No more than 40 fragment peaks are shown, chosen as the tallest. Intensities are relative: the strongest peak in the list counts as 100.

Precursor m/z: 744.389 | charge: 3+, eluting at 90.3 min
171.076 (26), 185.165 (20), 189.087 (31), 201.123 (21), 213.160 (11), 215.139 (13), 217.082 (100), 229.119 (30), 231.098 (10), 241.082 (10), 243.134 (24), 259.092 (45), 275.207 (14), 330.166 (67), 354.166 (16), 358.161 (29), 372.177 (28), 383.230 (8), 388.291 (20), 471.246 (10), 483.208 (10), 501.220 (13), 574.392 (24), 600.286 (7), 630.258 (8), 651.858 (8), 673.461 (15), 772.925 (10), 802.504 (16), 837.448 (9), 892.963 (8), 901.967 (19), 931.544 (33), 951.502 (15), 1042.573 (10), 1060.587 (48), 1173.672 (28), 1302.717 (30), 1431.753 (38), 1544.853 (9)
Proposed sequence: TDLVEEIEELEEEVSVLKK
Probability correct: 99%
Intensity explained: 93% | Bond coverage: 15 of 18 | Residues whose order the peaks leave open: T1-D2, S15-V16
Marked peaks: 185.165 -> int LV-CO | 189.087 -> a2 | 201.123 -> int DL-CO | 213.160 -> int LV | 215.139 -> int EI-CO | 217.082 -> b2 | 229.119 -> int DL | 231.098 -> int EE-CO | 241.082 -> int EE-H2O | 243.134 -> int EI | 259.092 -> int EE | 275.207 -> y2 | 330.166 -> b3 | 354.166 -> int EEI-H2O | 358.161 -> int VEE | 372.177 -> int EEI | 388.291 -> y3 | 471.246 -> int LVEE | 501.220 -> int EEIE | 574.392 -> y5 | 651.858 -> y11 2+ | 673.461 -> y6 | 772.925 -> y13 2+ | 802.504 -> y7 | 837.448 -> y14 2+ | 892.963 -> y15-H2O 2+ | 901.967 -> y15 2+ | 931.544 -> y8 | 951.502 -> y16 2+ | 1042.573 -> y9-H2O | 1060.587 -> y9 | 1173.672 -> y10 | 1302.717 -> y11 | 1431.753 -> y12 | 1544.853 -> y13

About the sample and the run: Material from Entamoeba histolytica HM-1:IMSS was analysed. Sample details: strain: HM-1:IMSS; material: trophozoites; genotype: HA-EhRacM overexpression; treatment: DSP crosslinking; medium: BIS medium; extract: anti-HA co-immunoprecipitation eluate. The digesting enzyme was trypsin. Note that the instrument was Orbitrap Fusion Lumos.